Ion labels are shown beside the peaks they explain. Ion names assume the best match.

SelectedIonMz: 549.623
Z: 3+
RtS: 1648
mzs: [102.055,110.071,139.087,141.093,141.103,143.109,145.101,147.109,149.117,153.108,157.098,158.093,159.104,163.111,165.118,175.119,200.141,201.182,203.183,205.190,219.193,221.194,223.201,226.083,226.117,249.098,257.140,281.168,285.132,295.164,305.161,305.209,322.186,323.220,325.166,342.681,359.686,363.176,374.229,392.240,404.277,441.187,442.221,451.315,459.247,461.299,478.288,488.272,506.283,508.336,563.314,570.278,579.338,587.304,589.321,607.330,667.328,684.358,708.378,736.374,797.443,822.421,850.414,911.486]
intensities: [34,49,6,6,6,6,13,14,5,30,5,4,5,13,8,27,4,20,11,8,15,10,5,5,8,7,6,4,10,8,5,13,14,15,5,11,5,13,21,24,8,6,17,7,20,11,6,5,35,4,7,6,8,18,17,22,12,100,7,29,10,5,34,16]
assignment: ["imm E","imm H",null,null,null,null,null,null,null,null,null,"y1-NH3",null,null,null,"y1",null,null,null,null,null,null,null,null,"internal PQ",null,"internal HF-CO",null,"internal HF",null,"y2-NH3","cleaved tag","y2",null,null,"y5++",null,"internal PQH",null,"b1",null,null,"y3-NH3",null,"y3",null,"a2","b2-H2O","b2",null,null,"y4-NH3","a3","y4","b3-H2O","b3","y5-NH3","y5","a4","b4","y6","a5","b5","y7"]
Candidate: (itraq8)-SNTENLPQHFR (almost certain)
Elemental formula: C64[13C]7H111N22[15N]O22 | Calculated monoisotopic mass: 1645.8479 Da | Intensity explained: 66% | Backbone bonds with an ion: 10 of 10 | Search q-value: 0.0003 | Protein: LIM domain and actin binding 1 (LIMA1, A0A452G7A1) | Position in protein: 55-65 | Taxon: Capra hircus | Observed mass: 1645.847 Da

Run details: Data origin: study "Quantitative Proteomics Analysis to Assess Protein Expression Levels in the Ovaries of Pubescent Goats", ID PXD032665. Sample organism: Capra hircus. The sample: strain: Anhui white goat; material: ovary; itraq mix: prepubertal and pubertal ovaries. The peptides come from proteins digested with trypsin. The measurements were made on Q Exactive HF.